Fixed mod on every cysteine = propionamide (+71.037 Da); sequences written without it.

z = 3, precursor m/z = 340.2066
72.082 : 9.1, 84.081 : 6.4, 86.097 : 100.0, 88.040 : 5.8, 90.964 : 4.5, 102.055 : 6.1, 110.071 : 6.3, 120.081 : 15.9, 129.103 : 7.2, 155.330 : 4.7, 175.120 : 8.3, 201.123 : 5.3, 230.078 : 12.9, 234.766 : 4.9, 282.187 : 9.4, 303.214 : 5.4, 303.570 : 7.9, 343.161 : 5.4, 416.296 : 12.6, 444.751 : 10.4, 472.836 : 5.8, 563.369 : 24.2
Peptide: LNDLFLKR
Probability correct: 99%
Elemental formula: C47H79N13O12
Calculated monoisotopic mass: 1017.5971 Da
Explained intensity: 78%
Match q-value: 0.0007
Protein match: Leucine-rich PPR motif-containing protein, mitochondrial (LRPPRC, A0AAA9SR44)
Location: 1361-1368
Order not fixed by the main ion series: L1-D3
Fragment annotation: {"Imm-K-NH3": 84.081, "Imm-L/I": 86.097, "Imm-D": 88.040, "Imm-F": 120.081, "y1": 175.120, "int ND": 230.078, "y4²⁺": 282.187, "y2": 303.214, "b3": 343.161, "y3": 416.296, "y7-NH3²⁺": 444.751, "y4": 563.369}

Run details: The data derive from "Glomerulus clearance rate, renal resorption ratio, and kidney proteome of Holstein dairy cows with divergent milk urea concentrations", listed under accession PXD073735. The sample originates from Bos taurus. The sample: strain: German Holstein; material: kidney cortex and medulla; medium: total mixed ration, 15% crude protein. The protease used was trypsin. The data come from Q Exactive HF.